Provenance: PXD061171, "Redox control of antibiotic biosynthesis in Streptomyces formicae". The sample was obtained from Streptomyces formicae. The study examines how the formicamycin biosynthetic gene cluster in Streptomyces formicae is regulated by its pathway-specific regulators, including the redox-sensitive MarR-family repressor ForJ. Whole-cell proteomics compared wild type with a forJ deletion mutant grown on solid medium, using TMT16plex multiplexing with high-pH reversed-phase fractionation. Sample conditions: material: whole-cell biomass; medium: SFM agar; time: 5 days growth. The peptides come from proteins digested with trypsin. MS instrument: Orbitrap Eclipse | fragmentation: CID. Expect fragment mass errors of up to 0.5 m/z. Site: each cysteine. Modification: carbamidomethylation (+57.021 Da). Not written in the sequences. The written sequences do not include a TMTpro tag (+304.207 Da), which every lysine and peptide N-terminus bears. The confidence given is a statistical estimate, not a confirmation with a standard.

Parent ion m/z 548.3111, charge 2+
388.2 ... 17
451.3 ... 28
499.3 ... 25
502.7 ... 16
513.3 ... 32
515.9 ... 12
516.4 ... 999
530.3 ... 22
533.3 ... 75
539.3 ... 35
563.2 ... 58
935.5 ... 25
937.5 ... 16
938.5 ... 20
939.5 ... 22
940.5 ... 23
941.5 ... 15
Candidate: LDGIAM[Oxidation]R
Conf.: 60%
Neutral mass: 1094.608 Da
Annotated peaks: [(533.3, "b(2)"), (539.3, "precursor-H2O++"), (563.2, "y(5)")]